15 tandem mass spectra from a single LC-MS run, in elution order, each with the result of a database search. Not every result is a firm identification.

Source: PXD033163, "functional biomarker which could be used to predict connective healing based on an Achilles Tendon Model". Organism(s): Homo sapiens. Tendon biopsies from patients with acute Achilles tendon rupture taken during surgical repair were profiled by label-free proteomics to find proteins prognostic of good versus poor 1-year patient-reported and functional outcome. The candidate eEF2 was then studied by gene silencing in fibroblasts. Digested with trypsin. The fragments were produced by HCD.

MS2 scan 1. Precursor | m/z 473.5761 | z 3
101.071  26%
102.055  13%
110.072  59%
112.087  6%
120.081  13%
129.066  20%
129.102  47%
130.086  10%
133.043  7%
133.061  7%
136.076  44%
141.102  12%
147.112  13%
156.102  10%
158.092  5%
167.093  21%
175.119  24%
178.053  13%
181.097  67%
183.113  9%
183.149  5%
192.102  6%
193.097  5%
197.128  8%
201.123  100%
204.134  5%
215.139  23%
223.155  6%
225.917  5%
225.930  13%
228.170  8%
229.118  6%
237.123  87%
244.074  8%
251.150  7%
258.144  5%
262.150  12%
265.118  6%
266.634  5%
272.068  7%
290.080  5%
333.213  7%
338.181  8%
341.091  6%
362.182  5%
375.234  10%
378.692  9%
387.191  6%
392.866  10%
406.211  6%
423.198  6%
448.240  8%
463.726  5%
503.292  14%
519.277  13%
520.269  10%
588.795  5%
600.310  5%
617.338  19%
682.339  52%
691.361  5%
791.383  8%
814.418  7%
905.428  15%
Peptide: ELHLDH(cam)NQISR 75%; none of these 25%
Peaks accounted for: 101.071 Imm-Q, 102.055 a1, 110.072 Imm-H, 112.087 Imm-R-NH3, 158.092 y1-NH3, 175.119 y1, 215.139 a2, 262.150 y2, 362.182 b3-H2O, 375.234 y3, 392.866 y9³⁺, 406.211 y6²⁺, 423.198 internal-LDH(cam), 463.726 y7²⁺, 503.292 y4, 520.269 y8²⁺, 588.795 y9²⁺, 600.310 y5-NH3, 617.338 y5

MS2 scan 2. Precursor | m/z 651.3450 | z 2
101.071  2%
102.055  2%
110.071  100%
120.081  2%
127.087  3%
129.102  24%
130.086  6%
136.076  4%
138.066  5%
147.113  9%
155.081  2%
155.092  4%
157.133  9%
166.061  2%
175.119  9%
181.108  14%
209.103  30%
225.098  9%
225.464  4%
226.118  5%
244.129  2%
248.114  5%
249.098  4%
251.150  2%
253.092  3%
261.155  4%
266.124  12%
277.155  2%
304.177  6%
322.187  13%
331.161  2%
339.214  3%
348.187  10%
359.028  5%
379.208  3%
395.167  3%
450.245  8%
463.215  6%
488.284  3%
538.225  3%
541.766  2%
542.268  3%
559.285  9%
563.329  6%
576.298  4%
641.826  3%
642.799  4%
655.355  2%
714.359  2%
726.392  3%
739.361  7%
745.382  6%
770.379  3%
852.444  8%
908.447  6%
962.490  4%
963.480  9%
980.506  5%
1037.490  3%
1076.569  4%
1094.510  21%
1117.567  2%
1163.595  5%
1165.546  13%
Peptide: AIHQLYLDSNK 99%
Peaks accounted for: 101.071 Imm-Q, 110.071 Imm-H, 129.102 y1-H2O, 130.086 y1-NH3, 136.076 Imm-Y, 147.113 y1, 157.133 a2, 244.129 y2-NH3, 251.150 internal-IH, 261.155 y2, 266.124 internal-HQ, 277.155 internal-LY, 304.177 b3-H2O, 322.187 b3, 331.161 y3-NH3, 348.187 y3, 379.208 internal-IHQ, 450.245 b4, 463.215 y4, 542.268 internal-HQLY, 559.285 y9²⁺, 563.329 b5, 576.298 y5, 726.392 b6, 739.361 y6, 852.444 y7, 962.490 y8-H2O, 963.480 y8-NH3, 980.506 y8, 1117.567 y9

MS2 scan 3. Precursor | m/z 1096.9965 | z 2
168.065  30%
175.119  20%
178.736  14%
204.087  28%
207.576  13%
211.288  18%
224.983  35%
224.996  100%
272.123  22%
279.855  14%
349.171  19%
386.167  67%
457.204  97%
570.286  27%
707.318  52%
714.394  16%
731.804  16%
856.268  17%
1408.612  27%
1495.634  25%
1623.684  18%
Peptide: (cam)-VDNALQSGNSQESVTEQDSK 35%; none of these 65%
Peaks accounted for: 272.123 b2, 349.171 y3, 386.167 b3, 457.204 b4, 570.286 b5, 707.318 y6, 1408.612 y13, 1495.634 y14

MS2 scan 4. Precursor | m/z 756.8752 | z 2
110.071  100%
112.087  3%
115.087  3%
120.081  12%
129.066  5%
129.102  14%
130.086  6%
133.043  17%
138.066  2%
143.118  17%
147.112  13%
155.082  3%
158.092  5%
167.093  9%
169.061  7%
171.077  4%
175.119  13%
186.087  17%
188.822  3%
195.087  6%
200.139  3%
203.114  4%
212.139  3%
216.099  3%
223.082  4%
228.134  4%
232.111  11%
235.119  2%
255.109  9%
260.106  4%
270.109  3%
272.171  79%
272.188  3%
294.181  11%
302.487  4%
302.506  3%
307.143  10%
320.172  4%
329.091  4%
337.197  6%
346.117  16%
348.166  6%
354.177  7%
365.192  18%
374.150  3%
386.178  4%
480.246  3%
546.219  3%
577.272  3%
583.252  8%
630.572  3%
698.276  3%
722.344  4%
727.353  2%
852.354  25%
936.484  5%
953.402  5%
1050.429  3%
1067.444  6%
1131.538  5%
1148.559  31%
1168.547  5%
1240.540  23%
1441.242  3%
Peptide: (cam)-LGHPDTLNQGEFK 70%; none of these 30%
Peaks accounted for: 110.071 Imm-H, 120.081 Imm-F, 129.102 y1-H2O, 130.086 y1-NH3, 143.118 a1, 147.112 y1, 200.139 a2, 228.134 b2, 294.181 y2, 337.197 a3, 365.192 b3, 480.246 y4, 577.272 b5, 722.344 y6, 936.484 y8, 1131.538 y10-NH3, 1148.559 y10

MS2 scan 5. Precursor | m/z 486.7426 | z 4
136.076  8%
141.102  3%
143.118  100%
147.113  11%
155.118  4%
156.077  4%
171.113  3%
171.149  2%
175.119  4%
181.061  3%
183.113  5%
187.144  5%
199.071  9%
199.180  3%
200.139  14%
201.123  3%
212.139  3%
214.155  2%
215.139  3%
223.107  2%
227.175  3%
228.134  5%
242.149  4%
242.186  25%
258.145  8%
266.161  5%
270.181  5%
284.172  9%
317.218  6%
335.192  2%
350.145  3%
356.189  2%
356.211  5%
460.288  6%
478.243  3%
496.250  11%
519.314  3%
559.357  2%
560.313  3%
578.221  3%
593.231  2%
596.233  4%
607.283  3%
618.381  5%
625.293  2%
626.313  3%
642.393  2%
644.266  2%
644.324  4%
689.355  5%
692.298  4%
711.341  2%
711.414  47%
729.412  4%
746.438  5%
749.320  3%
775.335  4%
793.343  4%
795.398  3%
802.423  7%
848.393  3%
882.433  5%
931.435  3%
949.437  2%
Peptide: (cam)-VPGHEDGVTISGLEPDHK 25%; VPGH(cam)EDGVTISGLEPDHK 10%; none of these 65%
Peaks accounted for (top candidate): 147.113 y1, 266.161 y2-H2O, 284.172 y2, 478.243 y4-H2O, 496.250 y4, 607.283 y5-H2O, 625.293 y5, 692.298 b6, 749.320 b7, 795.398 y7, 848.393 b8, 882.433 y8, 949.437 b9

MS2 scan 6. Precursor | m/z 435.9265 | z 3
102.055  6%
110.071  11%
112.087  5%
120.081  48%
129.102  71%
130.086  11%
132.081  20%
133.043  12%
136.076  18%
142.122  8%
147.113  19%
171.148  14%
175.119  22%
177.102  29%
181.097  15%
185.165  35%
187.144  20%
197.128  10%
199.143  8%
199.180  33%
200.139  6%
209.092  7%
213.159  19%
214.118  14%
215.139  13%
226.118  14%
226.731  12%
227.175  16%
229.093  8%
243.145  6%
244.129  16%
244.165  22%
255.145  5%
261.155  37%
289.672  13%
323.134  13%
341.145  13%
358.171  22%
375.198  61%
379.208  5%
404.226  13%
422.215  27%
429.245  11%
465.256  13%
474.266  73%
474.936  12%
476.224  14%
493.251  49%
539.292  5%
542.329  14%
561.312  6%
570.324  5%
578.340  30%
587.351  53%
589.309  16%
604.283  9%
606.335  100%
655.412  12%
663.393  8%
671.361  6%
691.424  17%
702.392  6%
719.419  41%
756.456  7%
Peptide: NLH(cam)ALILVNNK 40%; (cam)-NLHALILVNNK 30%; none of these 30%
Peaks accounted for (top candidate): 110.071 Imm-H, 129.102 y1-H2O, 130.086 y1-NH3, 147.113 y1, 185.165 internal-LV-CO, 199.180 internal-LI-CO, 200.139 a2, 213.159 internal-LV, 214.118 internal-VN, 227.175 internal-LI, 229.093 internal-NN, 243.145 y2-H2O, 244.129 y2-NH3, 261.155 y2, 358.171 y3-NH3, 375.198 y3, 379.208 internal-LH(cam)A, 422.215 b3, 465.256 a4, 474.266 y4, 476.224 b4-NH3, 493.251 b4, 570.324 y5-NH3, 578.340 a5, 587.351 y5, 589.309 b5-NH3, 606.335 b5, 691.424 a6, 702.392 b6-NH3, 719.419 b6

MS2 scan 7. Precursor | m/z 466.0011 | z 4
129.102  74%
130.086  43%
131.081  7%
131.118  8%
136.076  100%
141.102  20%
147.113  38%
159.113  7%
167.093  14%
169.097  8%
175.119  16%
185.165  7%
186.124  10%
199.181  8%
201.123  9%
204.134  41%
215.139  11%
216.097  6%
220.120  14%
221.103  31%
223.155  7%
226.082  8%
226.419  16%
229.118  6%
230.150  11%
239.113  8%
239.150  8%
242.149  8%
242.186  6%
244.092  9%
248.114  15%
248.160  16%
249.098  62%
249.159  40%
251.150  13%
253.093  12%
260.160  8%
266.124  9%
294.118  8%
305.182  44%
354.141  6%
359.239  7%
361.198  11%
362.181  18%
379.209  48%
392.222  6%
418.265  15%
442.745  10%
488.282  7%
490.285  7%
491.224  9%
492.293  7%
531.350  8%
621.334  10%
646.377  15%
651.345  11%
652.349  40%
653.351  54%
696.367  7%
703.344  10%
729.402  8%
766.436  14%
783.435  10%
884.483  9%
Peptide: unidentified

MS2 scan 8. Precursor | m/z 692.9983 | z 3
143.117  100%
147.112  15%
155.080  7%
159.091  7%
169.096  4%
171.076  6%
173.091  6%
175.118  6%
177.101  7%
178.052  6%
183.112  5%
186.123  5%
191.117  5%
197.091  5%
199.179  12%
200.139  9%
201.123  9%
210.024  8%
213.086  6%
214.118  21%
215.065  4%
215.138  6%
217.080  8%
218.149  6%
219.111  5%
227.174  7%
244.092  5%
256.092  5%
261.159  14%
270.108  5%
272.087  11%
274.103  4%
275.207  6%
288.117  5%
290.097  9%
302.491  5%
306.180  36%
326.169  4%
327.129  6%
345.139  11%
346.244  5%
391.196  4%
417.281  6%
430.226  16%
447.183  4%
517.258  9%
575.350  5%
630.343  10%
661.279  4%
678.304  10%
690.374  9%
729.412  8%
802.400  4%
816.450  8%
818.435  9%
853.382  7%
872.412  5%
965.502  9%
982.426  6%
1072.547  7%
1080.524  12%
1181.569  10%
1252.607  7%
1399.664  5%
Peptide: (cam)-LYGSEAFATDFQDSAAAKK 70%; none of these 30%
Peaks accounted for: 143.117 a1, 147.112 y1, 155.080 internal-AT-H2O, 173.091 internal-AT, 191.117 internal-AF-CO, 200.139 internal-AK, 214.118 internal-AAA, 217.080 internal-SE, 219.111 internal-AF, 244.092 internal-QD, 256.092 internal-GSE-H2O, 270.108 internal-SEA-H2O, 274.103 internal-GSE, 275.207 y2, 288.117 internal-SEA, 306.180 a2, 345.139 internal-GSEA, 346.244 y3, 391.196 b3, 417.281 y4, 575.350 y6, 678.304 b6, 690.374 y7, 818.435 y8, 872.412 y17²⁺, 965.502 y9, 1080.524 y10, 1181.569 y11, 1252.607 y12, 1399.664 y13

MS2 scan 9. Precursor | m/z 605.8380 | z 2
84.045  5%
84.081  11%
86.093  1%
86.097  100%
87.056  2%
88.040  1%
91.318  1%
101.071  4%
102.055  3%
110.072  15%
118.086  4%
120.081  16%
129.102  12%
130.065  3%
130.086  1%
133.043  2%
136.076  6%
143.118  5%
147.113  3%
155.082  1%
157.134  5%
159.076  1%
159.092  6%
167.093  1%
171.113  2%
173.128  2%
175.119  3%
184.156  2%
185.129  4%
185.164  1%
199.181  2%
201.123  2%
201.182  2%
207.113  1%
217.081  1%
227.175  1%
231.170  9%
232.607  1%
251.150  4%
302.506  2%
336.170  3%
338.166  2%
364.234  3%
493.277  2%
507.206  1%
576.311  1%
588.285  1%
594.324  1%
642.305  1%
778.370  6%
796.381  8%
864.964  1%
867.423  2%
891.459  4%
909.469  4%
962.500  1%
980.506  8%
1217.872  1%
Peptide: LHLETDSLALV 99%
Peaks accounted for: 84.045 Imm-E-H2O, 86.097 Imm-L/I, 88.040 Imm-D, 102.055 Imm-E, 110.072 Imm-H, 118.086 y1, 157.134 internal-LA-CO, 173.128 internal-SL-CO, 185.129 internal-LA, 201.123 internal-SL, 217.081 internal-TD, 231.170 y2, 251.150 b2, 364.234 b3, 493.277 b4, 576.311 b5-H2O, 594.324 b5, 778.370 b7-H2O, 796.381 b7, 891.459 b8-H2O, 909.469 b8, 962.500 b9-H2O, 980.506 b9

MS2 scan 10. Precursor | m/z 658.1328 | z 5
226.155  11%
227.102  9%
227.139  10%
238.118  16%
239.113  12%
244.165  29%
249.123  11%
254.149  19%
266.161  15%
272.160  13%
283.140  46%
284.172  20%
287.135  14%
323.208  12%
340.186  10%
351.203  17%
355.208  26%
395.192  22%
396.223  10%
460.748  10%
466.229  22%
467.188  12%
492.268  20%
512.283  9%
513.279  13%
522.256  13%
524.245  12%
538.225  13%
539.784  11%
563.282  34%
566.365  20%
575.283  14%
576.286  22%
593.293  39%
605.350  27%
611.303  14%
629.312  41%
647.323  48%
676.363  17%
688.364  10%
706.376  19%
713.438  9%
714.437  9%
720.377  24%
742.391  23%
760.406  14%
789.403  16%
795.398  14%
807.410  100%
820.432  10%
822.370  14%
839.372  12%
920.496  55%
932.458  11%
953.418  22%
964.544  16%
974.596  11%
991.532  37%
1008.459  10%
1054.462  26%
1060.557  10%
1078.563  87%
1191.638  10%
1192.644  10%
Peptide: K(hex)VADALTNAVAHVDDMPNALSALSDLHAHK 40%; none of these 60%
Peaks accounted for: 254.149 internal-ALS-H2O, 266.161 y2-H2O, 272.160 internal-ALS, 283.140 internal-PNA, 284.172 y2, 287.135 internal-TNA, 355.208 y3, 396.223 internal-PNAL, 460.748 y8²⁺, 467.188 internal-HVDD, 492.268 y4, 539.784 y10²⁺, 576.286 b4, 605.350 y5, 629.312 b5-H2O, 647.323 b5, 720.377 y6, 742.391 b6-H2O, 760.406 b6, 789.403 y7-H2O, 807.410 y7, 920.496 y8, 932.458 b26³⁺, 991.532 y9, 1060.557 y10-H2O, 1078.563 y10, 1191.638 y11, 1192.644 y11 iso1

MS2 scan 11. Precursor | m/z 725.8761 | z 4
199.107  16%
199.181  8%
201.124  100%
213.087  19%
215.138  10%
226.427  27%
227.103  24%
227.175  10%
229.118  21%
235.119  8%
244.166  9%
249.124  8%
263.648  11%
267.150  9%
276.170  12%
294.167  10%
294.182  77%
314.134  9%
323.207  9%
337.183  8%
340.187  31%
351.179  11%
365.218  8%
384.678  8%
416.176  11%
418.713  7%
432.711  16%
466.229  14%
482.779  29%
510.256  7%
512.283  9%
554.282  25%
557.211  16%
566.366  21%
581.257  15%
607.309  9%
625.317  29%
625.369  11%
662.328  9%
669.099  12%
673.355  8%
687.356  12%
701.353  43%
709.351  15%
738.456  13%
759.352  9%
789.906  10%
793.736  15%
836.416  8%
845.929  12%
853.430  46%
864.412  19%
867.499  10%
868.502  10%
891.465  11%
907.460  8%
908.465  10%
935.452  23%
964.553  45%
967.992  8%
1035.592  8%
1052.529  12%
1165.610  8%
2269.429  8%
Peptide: DLPPDTTLLDLQNNK(cam)ITEIKDGDFK 35%; none of these 65%
Peaks accounted for: 201.124 a2, 229.118 b2, 276.170 y2-H2O, 294.182 y2, 314.134 internal-PDT, 416.176 internal-KDGD, 466.229 y4, 581.257 y5, 625.317 internal-PPDTTL, 709.351 y6, 789.906 y13²⁺, 853.430 b8, 891.465 y23³⁺, 967.992 y16²⁺, 1052.529 y9, 1165.610 y10

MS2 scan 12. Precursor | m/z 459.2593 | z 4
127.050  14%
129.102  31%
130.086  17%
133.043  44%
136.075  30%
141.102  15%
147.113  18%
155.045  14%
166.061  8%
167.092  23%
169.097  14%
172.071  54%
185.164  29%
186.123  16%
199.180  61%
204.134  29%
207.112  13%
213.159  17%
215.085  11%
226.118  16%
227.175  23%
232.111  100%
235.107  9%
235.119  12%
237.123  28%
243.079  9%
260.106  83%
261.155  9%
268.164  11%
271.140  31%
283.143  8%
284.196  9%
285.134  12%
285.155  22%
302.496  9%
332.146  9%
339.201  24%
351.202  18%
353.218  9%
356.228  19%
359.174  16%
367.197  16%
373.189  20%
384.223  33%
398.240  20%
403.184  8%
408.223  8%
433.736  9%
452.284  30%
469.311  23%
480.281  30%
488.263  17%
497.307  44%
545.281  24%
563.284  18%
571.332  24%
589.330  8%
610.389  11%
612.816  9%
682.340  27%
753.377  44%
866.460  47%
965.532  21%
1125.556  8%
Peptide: LLGNVLVC(cam)VLAHH(cam)FGK 50%; LLGNVLVC(cam)VLAH(cam)HFGK 25%; none of these 25%
Peaks accounted for (top candidate): 129.102 y1-H2O, 130.086 y1-NH3, 133.043 Imm-C(cam), 147.113 y1, 186.123 y2-H2O, 199.180 a2, 204.134 y2, 227.175 b2, 271.140 internal-GNV, 284.196 b3, 285.155 internal-LGN, 351.202 y3, 359.174 internal-VC(cam)V, 373.189 internal-LVC(cam), 384.223 internal-LGNV, 398.240 b4, 403.184 internal-AHH(cam), 433.736 y7²⁺, 469.311 a5, 480.281 b5-NH3, 497.307 b5, 545.281 y4, 563.284 y9²⁺, 610.389 b6, 612.816 y10²⁺, 682.340 y5, 753.377 y6, 866.460 y7, 965.532 y8, 1125.556 y9

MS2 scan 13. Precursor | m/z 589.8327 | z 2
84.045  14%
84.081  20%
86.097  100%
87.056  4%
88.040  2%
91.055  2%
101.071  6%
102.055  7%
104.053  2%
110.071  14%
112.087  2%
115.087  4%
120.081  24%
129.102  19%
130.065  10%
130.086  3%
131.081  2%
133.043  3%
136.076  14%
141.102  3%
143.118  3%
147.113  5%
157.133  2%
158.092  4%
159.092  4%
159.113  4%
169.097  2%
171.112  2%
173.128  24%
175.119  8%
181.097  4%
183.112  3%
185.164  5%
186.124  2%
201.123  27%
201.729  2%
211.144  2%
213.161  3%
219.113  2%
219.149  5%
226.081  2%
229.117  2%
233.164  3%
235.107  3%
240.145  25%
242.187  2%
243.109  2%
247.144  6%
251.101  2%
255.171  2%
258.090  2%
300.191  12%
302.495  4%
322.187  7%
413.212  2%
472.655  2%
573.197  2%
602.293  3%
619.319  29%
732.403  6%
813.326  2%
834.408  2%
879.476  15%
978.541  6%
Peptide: SLVFIPAEFR 99%
Peaks accounted for: 84.045 Imm-E-H2O, 86.097 Imm-L/I, 102.055 Imm-E, 112.087 Imm-R-NH3, 120.081 Imm-F, 141.102 internal-PA-CO, 158.092 y1-NH3, 169.097 internal-PA, 173.128 a2, 175.119 y1, 183.112 b2-H2O, 185.164 internal-LV-CO, 201.123 b2, 211.144 internal-IP, 213.161 internal-LV, 219.149 internal-VF-CO, 247.144 internal-VF, 300.191 b3, 322.187 y2, 602.293 y5-NH3, 619.319 y5, 732.403 y6, 879.476 y7, 978.541 y8

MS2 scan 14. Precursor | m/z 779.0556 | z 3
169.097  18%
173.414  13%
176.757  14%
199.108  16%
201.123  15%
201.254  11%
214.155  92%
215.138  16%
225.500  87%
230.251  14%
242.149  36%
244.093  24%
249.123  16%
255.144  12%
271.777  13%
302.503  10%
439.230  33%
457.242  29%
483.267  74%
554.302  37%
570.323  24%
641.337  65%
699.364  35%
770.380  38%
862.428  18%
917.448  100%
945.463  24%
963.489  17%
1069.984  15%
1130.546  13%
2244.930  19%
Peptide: (cam)-ALGSAIEYTIENVFESAPNPR 70%; none of these 30%
Peaks accounted for: 169.097 internal-AP, 214.155 a2, 215.138 internal-TI, 242.149 b2, 244.093 internal-EN, 255.144 y2-NH3, 439.230 b5-H2O, 457.242 b5, 483.267 y4, 554.302 y5, 570.323 b6, 641.337 y6, 699.364 b7, 770.380 y7, 862.428 b8, 917.448 y8, 945.463 b9-H2O, 963.489 b9, 1130.546 y10

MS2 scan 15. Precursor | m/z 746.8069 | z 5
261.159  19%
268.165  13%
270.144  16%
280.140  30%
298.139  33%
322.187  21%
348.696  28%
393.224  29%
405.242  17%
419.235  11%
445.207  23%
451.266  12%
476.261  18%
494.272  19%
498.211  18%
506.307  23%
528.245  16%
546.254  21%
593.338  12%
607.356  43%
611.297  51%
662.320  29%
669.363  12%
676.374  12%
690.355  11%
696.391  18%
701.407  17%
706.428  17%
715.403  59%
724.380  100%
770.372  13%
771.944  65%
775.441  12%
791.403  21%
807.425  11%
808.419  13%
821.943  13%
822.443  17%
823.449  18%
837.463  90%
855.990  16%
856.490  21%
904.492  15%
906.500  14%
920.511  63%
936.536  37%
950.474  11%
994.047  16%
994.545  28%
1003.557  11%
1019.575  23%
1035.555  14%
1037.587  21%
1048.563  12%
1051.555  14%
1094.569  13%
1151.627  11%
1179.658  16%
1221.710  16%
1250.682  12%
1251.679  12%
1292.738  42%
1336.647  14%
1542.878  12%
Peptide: LLSHC(cam)LLVTLAAHLPAEFTPAVHASLDKFLASVST 90%
Peaks accounted for: 261.159 internal-FL, 268.165 internal-PAV, 270.144 internal-TPA, 280.140 internal-AAH, 298.139 internal-PAE, 322.187 internal-AHL, 393.224 internal-LAAH, 419.235 b7²⁺, 445.207 internal-PAEF, 451.266 b4, 476.261 internal-PAVHA, 498.211 internal-LSHC(cam), 546.254 internal-PAEFT, 611.297 b5, 715.403 b13²⁺, 724.380 b6, 771.944 b14²⁺, 821.943 y16²⁺, 822.443 y16²⁺ iso1, 837.463 b7, 855.990 b16²⁺, 856.490 b16²⁺ iso1, 920.511 b17²⁺, 936.536 b8, 950.474 y9-NH3, 994.047 b18²⁺, 994.545 b18²⁺ iso1, 1019.575 b9-H2O, 1035.555 b19-H2O²⁺, 1037.587 b9, 1094.569 y21²⁺, 1221.710 b11, 1292.738 b12, 1542.878 b14